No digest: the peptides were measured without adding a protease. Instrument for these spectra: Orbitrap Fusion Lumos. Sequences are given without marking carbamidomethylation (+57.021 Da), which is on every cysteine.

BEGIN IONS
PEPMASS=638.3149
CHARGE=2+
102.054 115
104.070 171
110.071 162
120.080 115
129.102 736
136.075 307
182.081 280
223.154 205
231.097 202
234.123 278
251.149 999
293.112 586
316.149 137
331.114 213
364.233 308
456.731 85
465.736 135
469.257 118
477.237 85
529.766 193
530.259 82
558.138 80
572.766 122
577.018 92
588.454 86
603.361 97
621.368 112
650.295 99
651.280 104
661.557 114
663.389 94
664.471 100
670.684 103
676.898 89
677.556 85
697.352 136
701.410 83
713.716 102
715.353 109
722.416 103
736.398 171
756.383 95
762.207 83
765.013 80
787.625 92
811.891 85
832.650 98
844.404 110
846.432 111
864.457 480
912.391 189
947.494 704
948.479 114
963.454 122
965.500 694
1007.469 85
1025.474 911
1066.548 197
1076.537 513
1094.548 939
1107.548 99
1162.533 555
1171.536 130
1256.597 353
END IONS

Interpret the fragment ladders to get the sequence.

A neutral mass of 1274.615 Da follows from the precursor at m/z 638.3149 with charge 2+.

From a start of water plus a proton (19.018), the y ions read from the C-terminal end:
y1 182.081: +163.063 = Y
y(n) 912.391: +730.310 = an unread stretch
y(n) 1025.474: +113.083 = L/I
y(n) 1162.533: +137.059 = H
MH+ minus the last y ion: 113.09 = L/I

b series, read from the N-terminus, starting from a proton (1.007):
b2 251.149: +250.142 = a gap that could be H + L/I
b3 364.233: +113.084 = L/I
b5 621.368: +257.135 = a gap that could be A + W, or E + K, or R + T
b6 736.398: +115.030 = D
b7 864.457: +128.059 = Q
b8 965.500: +101.043 = T
b9 1094.548: +129.048 = E
From the end of the b ladder to the whole peptide (MH+, less water): 163.06 = Y

Sequence with mass gaps: LHL[257.135]DQTEY. L stands for leucine or isoleucine, which have the same mass.

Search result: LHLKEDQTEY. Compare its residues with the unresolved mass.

257.135 Da is KE, whose residues add up to 257.138.
Peptide mass: 1274.614 Da (calculated).

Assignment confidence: near certain
Labelled peaks:
b2: 251.149
b9: 1094.548
y8: 1025.474
b8-H2O: 947.494
b8: 965.500
y2-H2O: 293.112
y9: 1162.533
b9-H2O: 1076.537
b7: 864.457
b3: 364.233
Imm-Y: 136.075
y1: 182.081
a2: 223.154
internal TE: 231.097
a9: 1066.548
y7: 912.391
b6: 736.398
Imm-H: 110.071
y9-H2O 2+: 572.766
Imm-E: 102.054
b8-NH3: 948.479
b5: 621.368
b5-H2O: 603.361
y8-H2O: 1007.469